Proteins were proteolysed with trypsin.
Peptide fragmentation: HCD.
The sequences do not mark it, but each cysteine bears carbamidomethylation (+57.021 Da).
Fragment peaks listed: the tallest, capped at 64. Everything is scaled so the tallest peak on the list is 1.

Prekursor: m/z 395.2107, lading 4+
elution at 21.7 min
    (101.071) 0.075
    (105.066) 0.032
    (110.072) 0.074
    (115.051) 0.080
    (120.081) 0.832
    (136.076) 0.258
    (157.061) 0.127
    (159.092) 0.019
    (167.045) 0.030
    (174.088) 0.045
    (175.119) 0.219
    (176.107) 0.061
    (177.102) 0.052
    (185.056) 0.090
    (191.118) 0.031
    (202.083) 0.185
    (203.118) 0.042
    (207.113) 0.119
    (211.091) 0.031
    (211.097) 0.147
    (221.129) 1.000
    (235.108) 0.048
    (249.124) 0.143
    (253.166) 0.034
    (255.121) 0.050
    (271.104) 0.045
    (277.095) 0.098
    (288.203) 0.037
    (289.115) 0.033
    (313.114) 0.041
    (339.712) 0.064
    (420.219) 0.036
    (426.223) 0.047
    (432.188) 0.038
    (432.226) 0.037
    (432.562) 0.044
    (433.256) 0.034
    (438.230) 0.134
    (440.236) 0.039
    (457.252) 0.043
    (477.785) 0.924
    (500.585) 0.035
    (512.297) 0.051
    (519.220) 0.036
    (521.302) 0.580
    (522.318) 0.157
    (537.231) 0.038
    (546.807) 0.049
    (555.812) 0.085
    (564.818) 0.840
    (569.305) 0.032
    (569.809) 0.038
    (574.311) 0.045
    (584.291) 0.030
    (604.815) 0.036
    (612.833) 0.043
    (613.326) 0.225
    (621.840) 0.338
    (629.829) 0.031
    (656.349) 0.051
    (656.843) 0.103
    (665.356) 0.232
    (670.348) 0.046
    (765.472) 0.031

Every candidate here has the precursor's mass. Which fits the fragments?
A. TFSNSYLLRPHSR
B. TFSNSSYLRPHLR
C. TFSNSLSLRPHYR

Candidate B: TFSNSSYLRPHLR.

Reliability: 99%
Fragment assignments: 175.119 = y1, 288.203 = y2, 522.318 = y4, 339.712 = y5^2, 477.785 = y7^2, 521.302 = y8^2, 564.818 = y9^2, 621.840 = y10^2, 665.356 = y11^2, 249.124 = b2, 537.231 = b5, 512.297 = y8-H2O^2, 555.812 = y9-H2O^2, 612.833 = y10-H2O^2, 613.326 = y10-NH3^2, 656.349 = y11-H2O^2, 656.843 = y11-NH3^2, 432.188 = b4-H2O, 519.220 = b5-H2O, 221.129 = a2, 174.088 = int(SN-CO), 202.083 = int(SN), 207.113 = int(FS-CO), 235.108 = int(FS), 271.104 = int(SNS-H2O), 289.115 = int(SNS), 433.256 = int(YLR), 110.072 = imm. H, 120.081 = imm. F, 136.076 = imm. Y